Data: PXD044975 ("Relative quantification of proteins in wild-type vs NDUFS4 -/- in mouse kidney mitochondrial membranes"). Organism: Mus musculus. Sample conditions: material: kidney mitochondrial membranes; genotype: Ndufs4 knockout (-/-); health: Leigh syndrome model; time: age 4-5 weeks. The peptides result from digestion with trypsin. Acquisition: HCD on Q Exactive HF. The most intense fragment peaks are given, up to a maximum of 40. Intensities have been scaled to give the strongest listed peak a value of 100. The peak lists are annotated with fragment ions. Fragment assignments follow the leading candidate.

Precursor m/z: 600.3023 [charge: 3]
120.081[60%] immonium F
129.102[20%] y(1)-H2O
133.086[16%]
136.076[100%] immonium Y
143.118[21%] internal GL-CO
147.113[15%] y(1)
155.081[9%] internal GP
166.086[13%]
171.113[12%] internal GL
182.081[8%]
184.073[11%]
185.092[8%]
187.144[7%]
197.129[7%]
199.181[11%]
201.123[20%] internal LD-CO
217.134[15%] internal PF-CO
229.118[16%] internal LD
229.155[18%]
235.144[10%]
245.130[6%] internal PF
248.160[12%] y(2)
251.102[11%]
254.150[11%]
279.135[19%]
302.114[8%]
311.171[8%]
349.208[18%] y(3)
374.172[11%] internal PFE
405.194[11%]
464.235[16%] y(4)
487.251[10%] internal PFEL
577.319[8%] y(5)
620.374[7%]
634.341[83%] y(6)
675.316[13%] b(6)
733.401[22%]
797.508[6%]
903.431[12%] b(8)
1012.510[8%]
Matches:
1. MGPFELLDYVGLDTTK | 0.99
Modified residues: none; Formula: C82H127N17O26S; Matched intensity: 69%; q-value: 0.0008; Protein: Hydroxyacyl-coenzyme A dehydrogenase, mitochondrial (Hadh, Q61425); Position in protein: 256-271; Protein's organism: Mus musculus; Neutral mass: 1797.885 Da; Order not shown by the fragments: M1-L6, L7-D8, Y9-V10